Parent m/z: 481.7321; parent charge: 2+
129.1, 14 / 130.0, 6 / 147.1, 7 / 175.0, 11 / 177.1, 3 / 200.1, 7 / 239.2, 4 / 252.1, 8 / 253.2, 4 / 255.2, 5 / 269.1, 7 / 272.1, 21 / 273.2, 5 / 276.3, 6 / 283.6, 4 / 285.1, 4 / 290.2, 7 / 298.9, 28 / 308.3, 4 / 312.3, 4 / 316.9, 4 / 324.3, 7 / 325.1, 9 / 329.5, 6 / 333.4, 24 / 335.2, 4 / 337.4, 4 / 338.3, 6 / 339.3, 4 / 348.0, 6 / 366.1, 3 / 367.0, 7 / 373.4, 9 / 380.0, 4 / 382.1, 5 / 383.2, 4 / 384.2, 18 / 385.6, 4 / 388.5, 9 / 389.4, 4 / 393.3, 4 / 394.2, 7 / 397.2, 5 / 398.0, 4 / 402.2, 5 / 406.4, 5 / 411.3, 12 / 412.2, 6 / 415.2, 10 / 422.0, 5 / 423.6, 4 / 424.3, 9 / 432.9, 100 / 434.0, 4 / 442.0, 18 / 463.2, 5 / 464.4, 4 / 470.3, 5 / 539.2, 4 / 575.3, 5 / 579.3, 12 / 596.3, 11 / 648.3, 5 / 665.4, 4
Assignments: 175.0 y1 +R | 272.1 y2 +P | 596.3 y5 +PAR | 298.9 y5++ | 200.1 b2 +AQ | 367.0 b3 +S[+79.9663] | 411.3 y3-NH3 | 579.3 y5-NH3 | 665.4 y6-H3PO4 | 333.4 y6-H3PO4++ | 373.4 y6-H2O++ | 269.1 b3-H3PO4 | 366.1 b4-H3PO4 | 432.9 parent-H3PO4++
Rank 1: AQS[+79.9663]PARPR (0.99)
Formula: C36H64N15O14P
Precursor mass error: +0.2 ppm
Share of listed intensity explained: 46%
Stretches of unproven order: A1-Q2, P4-R6

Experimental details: In terms of species, the sample is from Mus musculus. Spectrometer: Orbitrap Fusion Lumos. Fragments were measured at unit resolution, so match them within 0.5 m/z.